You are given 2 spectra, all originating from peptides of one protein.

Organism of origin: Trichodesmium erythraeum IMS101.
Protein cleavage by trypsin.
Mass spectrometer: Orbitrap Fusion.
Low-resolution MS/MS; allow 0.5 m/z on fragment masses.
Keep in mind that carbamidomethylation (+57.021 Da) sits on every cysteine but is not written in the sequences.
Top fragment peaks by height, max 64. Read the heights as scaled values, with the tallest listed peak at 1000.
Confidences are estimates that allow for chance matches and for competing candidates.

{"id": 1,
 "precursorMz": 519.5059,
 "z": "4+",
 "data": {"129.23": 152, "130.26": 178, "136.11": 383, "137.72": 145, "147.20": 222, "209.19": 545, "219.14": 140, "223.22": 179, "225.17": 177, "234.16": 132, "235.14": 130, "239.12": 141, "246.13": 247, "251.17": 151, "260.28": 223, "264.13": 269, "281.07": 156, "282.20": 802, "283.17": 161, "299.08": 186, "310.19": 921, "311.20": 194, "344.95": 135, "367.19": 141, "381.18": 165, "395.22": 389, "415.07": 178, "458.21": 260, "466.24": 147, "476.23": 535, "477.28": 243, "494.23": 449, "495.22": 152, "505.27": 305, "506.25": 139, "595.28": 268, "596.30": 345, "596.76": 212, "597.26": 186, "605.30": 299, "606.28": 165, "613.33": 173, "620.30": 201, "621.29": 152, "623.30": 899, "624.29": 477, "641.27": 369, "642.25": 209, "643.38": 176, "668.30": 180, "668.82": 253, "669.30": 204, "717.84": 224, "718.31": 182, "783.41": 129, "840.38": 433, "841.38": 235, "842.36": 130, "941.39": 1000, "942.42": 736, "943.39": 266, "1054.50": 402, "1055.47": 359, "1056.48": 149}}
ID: AHTPSFVGSHITGYDNMLK 0.99
Fragment annotation:
y1 147.20
y2 260.28
y4 505.27
y5 620.30
y6 783.41
y7 840.38
y8 941.39
y9 1054.50
y10²⁺ 596.30
y12²⁺ 668.30
y13²⁺ 717.84
b2 209.19
b3 310.19
b5 494.23
b6 641.27
b5-H2O 476.23
a3 282.20
a5 466.24
a6 613.33
b6-H2O or y17³⁺ 623.30
Imm-Y 136.11
b5 M+1 495.22
y4 M+1 506.25
y7 M+1 841.38
y8 M+1 942.42

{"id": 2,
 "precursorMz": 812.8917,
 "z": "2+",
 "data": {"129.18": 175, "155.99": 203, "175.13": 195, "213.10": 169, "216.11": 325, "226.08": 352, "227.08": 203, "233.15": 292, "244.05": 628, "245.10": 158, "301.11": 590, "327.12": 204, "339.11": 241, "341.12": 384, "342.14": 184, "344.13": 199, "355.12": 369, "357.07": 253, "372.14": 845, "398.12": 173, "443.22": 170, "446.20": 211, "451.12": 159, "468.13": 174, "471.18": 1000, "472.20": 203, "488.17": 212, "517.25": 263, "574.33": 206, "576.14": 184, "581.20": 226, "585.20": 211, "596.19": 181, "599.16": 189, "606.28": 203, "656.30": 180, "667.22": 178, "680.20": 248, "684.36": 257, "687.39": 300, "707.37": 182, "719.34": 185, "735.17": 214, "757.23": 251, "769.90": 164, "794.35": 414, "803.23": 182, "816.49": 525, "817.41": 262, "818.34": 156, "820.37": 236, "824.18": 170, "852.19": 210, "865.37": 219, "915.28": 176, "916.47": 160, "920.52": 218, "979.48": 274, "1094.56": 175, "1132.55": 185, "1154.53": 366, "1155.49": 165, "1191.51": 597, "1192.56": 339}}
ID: NEGAVPQDFPVPFAH 0.99
Fragment annotation:
y1 155.99
y6 667.22
y10 1154.53
b2 244.05
b3 301.11
b4 372.14
b2-H2O 226.08
b4-NH3 355.12
b8-NH3 794.35
a2 216.11
a4 344.13
a5 443.22
y2 or b2-NH3 227.08
y4 or b5 471.18
y10 M+1 1155.49

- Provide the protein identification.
  Nitrogenase molybdenum-iron protein beta chain (nifK, O84930).

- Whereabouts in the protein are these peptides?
  NEGAVPQDFPVPFAH (170-184), AHTPSFVGSHITGYDNMLK (183-201).

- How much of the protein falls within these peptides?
  In residues: 32 of 512, or 6%.